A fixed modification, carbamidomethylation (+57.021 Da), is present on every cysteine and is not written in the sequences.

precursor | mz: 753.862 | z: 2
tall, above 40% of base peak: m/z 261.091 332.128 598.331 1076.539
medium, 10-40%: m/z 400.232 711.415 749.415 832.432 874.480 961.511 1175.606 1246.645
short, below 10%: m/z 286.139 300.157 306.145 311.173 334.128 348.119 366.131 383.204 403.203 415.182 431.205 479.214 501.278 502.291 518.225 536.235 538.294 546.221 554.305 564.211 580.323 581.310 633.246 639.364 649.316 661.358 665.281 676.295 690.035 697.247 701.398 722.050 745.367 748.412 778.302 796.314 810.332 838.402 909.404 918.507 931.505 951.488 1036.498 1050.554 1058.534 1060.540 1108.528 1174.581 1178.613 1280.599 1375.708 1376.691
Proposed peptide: MEAVDSYIPTPQR, probability 99%
PTMs: none; Formula: C65H103N17O22S; Share of listed intensity explained: 76%; Bond coverage: 9 of 12; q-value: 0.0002; Precursor neutral mass: 1505.709 Da; Termini: one end was not made by the enzyme
Peak assignments:
- b(2), 261.09
- int. AVD, 286.14
- int. EAV, 300.16
- b(3), 332.13
- int. DSY-18, 348.12
- int. DSY, 366.13
- y(3)-17, 383.20
- y(3), 400.23
- int. EAVD, 415.18
- int. DSYI, 479.21
- y(4), 501.28
- a(5), 518.23
- b(5), 546.22
- y(5)-18, 580.32
- y(5)-17, 581.31
- y(5), 598.33
- y(6), 711.42
- b(7)-18, 778.30
- b(7), 796.31
- y(7), 874.48
- b(8), 909.40
- y(8), 961.51
- y(9)-18, 1058.53
- y(9), 1076.54
- y(10), 1175.61
- y(11), 1246.65

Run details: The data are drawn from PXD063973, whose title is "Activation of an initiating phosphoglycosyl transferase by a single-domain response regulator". The origin of the sample is Myxococcus xanthus DK 1622. Experimental condition: strain: DK1622 background; material: cells. The proteins underwent trypsin digestion. The peptide ions were fragmented by HCD; the mass spectrometer was Orbitrap Exploris 480.